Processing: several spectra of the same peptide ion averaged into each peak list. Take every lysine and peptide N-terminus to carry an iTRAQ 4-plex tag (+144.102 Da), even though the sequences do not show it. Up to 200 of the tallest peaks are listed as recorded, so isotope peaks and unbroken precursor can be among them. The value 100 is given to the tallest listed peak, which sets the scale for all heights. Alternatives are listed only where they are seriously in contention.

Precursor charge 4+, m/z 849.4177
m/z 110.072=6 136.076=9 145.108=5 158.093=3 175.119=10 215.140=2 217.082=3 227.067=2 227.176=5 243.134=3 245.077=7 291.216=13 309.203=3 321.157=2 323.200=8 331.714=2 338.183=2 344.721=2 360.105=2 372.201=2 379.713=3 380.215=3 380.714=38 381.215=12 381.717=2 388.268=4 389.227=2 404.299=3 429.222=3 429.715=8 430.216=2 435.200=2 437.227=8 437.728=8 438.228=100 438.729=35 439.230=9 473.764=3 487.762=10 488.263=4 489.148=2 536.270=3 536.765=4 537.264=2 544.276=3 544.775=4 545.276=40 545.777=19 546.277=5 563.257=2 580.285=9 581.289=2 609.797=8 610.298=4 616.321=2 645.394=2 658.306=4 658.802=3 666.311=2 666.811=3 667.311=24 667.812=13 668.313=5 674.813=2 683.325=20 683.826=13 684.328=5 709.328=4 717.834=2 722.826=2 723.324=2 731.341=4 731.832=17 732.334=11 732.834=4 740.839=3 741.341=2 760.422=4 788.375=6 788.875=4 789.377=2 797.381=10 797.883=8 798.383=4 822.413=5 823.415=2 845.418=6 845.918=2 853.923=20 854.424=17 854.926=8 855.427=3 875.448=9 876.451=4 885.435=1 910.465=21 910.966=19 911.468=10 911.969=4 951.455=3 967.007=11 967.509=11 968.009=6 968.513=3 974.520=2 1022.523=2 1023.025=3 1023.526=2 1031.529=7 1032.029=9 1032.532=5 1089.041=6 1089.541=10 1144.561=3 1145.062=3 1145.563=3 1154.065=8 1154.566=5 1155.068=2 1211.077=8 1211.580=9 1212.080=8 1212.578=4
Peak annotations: 175.119 y1 | 338.183 y2 | 580.285 y4 | 709.328 y5 | 822.413 y6 | 951.455 y7 | 683.325 y10++ | 740.839 y11++ | 797.381 y12++ | 853.923 y13++ | 910.465 y14++ | 967.007 y15++ | 1031.529 y16++ | 1089.041 y17++ | 1211.077 y19++ | 645.394 b3 | 323.200 b3++ | 760.422 b4 | 380.714 b4++ | 875.448 b5 | 438.228 b5++ | 974.520 b6 | 487.762 b6++ | 1089.541 b7 | 545.276 b7++ | 609.797 b8++ | 667.311 b9++ | 731.832 b10++ | 788.375 b11++ | 158.093 y1-NH3 | 321.157 y2-NH3 | 435.200 y3-NH3 | 563.257 y4-NH3 | 674.813 y10-NH3++ | 845.418 y13-NH3++ | 1022.523 y16-H2O++ | 1144.561 y18-H2O++ | 372.201 b4-NH3++ | 429.222 b5-H2O++ | 429.715 b5-NH3++ | 536.270 b7-H2O++ | 536.765 b7-NH3++ | 658.306 b9-H2O++ | 722.826 b10-H2O++ | 723.324 b10-NH3++ | 215.140 EL-CO internal | 217.082 DE-CO internal | 227.067 DE-H2O internal | 227.176 LL internal | 243.134 EL internal | 245.077 DE internal | 360.105 DED internal | 489.148 DEDE internal | 136.076 Imm-Y | 145.108 tag ion | 381.215 b4++ iso1 | 381.717 b4++ iso2 | 430.216 b5-NH3++ iso1 | 438.729 b5++ iso1 | 439.230 b5++ iso2 | 488.263 b6++ iso1 | 537.264 b7-NH3++ iso1 | 545.777 b7++ iso1 | 546.277 b7++ iso2 | 581.289 y4 iso1 | 610.298 b8++ iso1 | 658.802 b9-H2O++ iso1 | 667.812 b9++ iso1 | 668.313 b9++ iso2 | 683.826 y10++ iso1 | 684.328 y10++ iso2 | 732.334 b10++ iso1 | 732.834 b10++ iso2 | 741.341 y11++ iso1 | 788.875 b11++ iso1 | 789.377 b11++ iso2 | 797.883 y12++ iso1 | 798.383 y12++ iso2 | 823.415 y6 iso1 | 845.918 y13-NH3++ iso1 | 854.424 y13++ iso1 | 854.926 y13++ iso2 | 855.427 y13++ iso3 | 876.451 b5 iso1 | 910.966 y14++ iso1 | 911.468 y14++ iso2 | 911.969 y14++ iso3 | 967.509 y15++ iso1 | 968.009 y15++ iso2 | 968.513 y15++ iso3 | 1023.025 y16-H2O++ iso1 | 1023.526 y16-H2O++ iso2 | 1032.029 y16++ iso1 | 1032.532 y16++ iso2 | 1145.062 y18-H2O++ iso1 | 1145.563 y18-H2O++ iso2 | 1211.580 y19++ iso1 | 1212.080 y19++ iso2 | 1212.578 y19++ iso3
Ranking:
1. KNNDDVDEDELLIIDREEELEQNYR (almost certain, 99%)
Modifications: only the fixed ones
Calculated mass: 3393.6416 Da

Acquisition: The sample comes from Plasmodium falciparum. The technique used to fragment the peptides was HCD.